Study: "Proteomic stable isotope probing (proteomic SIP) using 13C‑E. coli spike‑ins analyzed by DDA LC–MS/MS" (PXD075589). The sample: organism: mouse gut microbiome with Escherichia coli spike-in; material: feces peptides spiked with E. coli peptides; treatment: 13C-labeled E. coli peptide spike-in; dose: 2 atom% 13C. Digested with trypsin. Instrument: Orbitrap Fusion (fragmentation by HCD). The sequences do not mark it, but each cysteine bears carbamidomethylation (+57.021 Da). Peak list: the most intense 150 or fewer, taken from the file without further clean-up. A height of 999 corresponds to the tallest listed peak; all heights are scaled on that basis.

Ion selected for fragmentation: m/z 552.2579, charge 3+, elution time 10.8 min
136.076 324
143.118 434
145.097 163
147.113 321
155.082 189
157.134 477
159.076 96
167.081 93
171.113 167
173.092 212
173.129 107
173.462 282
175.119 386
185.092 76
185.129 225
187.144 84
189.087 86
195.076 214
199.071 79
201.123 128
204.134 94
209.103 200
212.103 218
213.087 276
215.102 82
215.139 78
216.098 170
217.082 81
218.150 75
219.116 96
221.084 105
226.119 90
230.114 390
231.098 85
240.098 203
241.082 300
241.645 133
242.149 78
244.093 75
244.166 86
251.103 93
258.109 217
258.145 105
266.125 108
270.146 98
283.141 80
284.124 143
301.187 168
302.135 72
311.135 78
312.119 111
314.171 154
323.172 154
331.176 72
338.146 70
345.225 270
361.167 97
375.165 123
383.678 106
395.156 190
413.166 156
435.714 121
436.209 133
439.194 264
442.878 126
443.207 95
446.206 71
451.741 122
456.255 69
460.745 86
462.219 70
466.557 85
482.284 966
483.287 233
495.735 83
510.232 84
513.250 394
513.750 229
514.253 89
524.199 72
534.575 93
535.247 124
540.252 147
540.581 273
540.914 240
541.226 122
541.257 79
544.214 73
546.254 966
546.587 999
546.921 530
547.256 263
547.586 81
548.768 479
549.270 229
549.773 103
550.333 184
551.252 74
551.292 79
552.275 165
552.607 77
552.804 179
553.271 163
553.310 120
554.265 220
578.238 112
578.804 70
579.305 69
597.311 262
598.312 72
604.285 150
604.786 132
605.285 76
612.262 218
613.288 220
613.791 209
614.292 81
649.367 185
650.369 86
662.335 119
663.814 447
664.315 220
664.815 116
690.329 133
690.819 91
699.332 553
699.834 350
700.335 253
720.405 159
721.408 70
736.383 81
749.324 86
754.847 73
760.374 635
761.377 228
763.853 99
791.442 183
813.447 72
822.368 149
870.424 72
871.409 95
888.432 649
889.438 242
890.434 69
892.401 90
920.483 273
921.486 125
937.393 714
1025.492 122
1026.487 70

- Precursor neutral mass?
  1653.752 Da, obtained as 3 × (m/z − 1.00728).

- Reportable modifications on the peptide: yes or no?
  No modifications to list.

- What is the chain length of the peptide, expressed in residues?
  Number of residues: 14.

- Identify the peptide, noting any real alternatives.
  QEATEAHQYDHGLR
Assignment confidence: confident, 99%

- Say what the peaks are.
  prec-H2O^3 M+1 546.587; y4 482.284; prec-H2O^3 546.254; y7 888.432; y6 760.374; y12^2 699.332; prec-H2O^3 M+2 546.921; y9^2 548.768; y11^2 663.814; int. GL-CO 143.118; y8^2 513.250; a2 230.114; y1 175.119; y12^2 M+1 699.834; immonium Y 136.076; b2-NH3 241.082; int. TE-H2O 213.087; y3 345.225; b8-H2O^2 439.194; prec-H2O^3 M+3 547.256; y5 597.311; y12^2 M+2 700.335; y7 M+1 889.438; y4 M+1 483.287; y9^2 M+1 549.270; y8^2 M+1 513.750; y6 M+1 761.377; y10^2 613.288; y11^2 M+1 664.315; b6-H2O 612.262; b2 258.109; int. AT 173.092; y10^2 M+1 613.791; b2-H2O 240.098; int. AH 209.103; int. AT-H2O 155.082; int. GL 171.113; int. AT-CO 145.097; b4-NH3 413.166; y10-H2O^2 604.285; y9-NH3^2 540.252; int. EAT-H2O 284.124; y7-NH3^2 436.209; y4^2 241.645; y12-H2O^2 690.329; y10-H2O^2 M+1 604.786; y11^3 442.878; b7-H2O^2 375.165; b5-H2O 541.226; y8 1025.492; y7-H2O^2 435.714; y11^2 M+2 664.815; b10-H2O^2 578.238; b3-NH3 312.119; int. HQ 266.125; y9^2 M+2 549.773; y13^2 763.853; y7-NH3 871.409; y12-NH3^2 690.819; y8^2 M+2 514.253; b7-H2O 749.324; int. TE 231.098; y12^3 466.557; y10^2 M+2 614.292; b3-H2O 311.135; y4^2 M+1 242.149; y10-H2O^2 M+2 605.285; int. HQYD 544.214; y13-H2O^2 754.847; int. EAT 302.135; y5 M+1 598.312; y7-H2O 870.424; int. EAH 338.146; y8 M+1 1026.487; y7 M+2 890.434